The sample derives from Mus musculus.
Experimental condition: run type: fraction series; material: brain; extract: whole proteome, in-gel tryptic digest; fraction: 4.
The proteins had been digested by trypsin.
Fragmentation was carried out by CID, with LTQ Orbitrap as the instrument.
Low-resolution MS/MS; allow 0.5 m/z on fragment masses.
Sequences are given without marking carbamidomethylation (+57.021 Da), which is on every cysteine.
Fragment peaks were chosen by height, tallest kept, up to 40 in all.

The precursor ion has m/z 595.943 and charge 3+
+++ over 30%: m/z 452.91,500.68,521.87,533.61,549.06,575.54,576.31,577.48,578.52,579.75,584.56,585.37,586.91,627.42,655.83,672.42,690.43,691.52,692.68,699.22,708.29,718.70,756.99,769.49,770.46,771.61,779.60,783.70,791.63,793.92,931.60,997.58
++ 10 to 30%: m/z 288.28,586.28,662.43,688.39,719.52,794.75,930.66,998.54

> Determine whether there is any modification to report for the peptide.
None to report.

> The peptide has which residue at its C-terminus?
Arginine (R)

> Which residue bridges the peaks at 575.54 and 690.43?
That is a gap of 114.89, so it matches aspartate (D) (residue mass 115.03).

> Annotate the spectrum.
y(2) +LR 288.28, y(5) +GET 575.54, y(6) +D 690.43, y(8)^2+ +DV 452.91, y(14)^2+ 791.63, b(5) 627.42, b(7) +AA 769.49, b(9) +LD 997.58, b(10)^2+ +V 549.06, b(9) M+1 998.54

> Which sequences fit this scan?
GFFCDAALDVDGETLR [0.99]

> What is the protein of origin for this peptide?
Intercellular adhesion molecule 5 (Icam5, Q60625), residues 380 to 395.

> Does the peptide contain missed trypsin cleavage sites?
Count: 0.